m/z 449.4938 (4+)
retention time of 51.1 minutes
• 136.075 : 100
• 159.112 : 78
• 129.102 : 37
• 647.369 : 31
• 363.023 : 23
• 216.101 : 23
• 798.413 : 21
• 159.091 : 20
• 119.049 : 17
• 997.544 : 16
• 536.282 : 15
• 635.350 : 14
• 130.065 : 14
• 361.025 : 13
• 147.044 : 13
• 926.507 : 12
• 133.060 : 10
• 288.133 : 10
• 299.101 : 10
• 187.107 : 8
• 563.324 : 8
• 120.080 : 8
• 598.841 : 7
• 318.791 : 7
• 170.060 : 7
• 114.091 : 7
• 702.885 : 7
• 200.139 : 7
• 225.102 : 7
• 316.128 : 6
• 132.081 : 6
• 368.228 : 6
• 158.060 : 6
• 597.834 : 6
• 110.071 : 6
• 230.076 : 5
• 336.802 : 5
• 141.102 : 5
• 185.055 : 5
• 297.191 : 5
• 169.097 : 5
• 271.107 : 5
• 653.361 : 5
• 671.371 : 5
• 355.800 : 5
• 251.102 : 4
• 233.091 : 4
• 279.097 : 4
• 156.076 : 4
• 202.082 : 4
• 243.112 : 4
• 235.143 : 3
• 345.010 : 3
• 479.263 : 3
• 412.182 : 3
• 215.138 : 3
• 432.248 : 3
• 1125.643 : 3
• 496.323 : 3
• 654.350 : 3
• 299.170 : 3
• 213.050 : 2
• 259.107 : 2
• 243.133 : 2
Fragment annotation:
  536.282 y4
  635.350 y5 +V
  926.507 y7 +KY
  1125.643 y9 +KA
  563.324 y9++
  598.841 y10++ +A
  647.369 y11++ +P
  187.107 b2 +SV
  798.413 b7
  997.544 b9 +AK
  702.885 y12-H2O++
  169.097 b2-H2O
  159.112 a2
  200.139 AK internal
  288.133 WE-CO internal
  297.191 PAK internal
  316.128 WE internal
  368.228 PAKA internal
  496.323 PAKAK internal
  120.080 imm. F
  136.075 imm. Y
  159.091 imm. W
ID: SVWEPAKAKYVFRDV [confident]
Molecular formula: C85H127N21O22
Monoisotopic mass: 1793.9465 Da
Mass error: -0.2 ppm
Share of listed intensity explained: 56%
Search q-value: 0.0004
Protein match: Complement C1s subcomponent (C1S, P09871)
Location: 302-316
Taxon: Homo sapiens
Measured neutral mass: 1793.946 Da
Order not shown by the fragments: S1-V2, W3-E4, F12-V15

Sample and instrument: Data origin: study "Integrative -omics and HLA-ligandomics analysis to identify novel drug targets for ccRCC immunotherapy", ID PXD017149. The sample comes from Homo sapiens. Measurement was carried out with no protease digestion. The instrument in this experiment was LTQ Orbitrap; ions were fragmented by HCD.